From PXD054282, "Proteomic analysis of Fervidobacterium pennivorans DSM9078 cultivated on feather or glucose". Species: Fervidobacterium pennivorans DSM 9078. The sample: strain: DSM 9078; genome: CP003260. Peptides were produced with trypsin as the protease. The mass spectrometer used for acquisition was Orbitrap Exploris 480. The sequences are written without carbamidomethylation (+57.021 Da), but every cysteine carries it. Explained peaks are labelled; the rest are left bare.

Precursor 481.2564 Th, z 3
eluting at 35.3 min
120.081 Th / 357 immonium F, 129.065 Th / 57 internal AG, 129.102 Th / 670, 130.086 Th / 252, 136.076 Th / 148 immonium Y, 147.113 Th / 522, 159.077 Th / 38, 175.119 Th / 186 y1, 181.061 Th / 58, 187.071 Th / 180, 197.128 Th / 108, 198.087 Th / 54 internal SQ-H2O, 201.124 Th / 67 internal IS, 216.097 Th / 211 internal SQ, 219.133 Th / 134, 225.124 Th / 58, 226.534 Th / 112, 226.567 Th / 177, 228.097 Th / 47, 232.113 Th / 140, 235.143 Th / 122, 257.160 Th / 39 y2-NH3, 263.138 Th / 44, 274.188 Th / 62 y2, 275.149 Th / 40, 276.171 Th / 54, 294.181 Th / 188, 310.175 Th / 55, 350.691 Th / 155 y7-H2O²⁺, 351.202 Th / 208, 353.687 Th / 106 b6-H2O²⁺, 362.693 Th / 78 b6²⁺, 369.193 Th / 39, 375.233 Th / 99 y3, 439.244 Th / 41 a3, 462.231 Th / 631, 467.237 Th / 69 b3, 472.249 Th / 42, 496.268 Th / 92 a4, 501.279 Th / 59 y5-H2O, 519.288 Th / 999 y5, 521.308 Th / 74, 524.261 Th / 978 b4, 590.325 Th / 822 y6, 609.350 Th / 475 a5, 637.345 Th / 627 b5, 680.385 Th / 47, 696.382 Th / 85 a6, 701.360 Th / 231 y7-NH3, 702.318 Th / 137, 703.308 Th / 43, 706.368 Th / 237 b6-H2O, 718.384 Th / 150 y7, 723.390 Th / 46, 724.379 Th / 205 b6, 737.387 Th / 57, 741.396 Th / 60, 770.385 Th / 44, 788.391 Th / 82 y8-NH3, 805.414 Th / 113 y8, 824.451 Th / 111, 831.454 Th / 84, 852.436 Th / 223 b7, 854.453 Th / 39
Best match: RYFGISQAGSTVR [99%]
PTMs: none
Mass error: +0.0 ppm
Cleavages seen: 9 of 12
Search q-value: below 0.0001
From protein: Permease (Ferpe_0594, H9UB31)
Location: 6-18
Organism: Fervidobacterium pennivorans
Observed mass: 1440.747 Da
Peptide ends: one end was not made by the enzyme
Order not fixed by the main ion series: R1-F3, G9-S10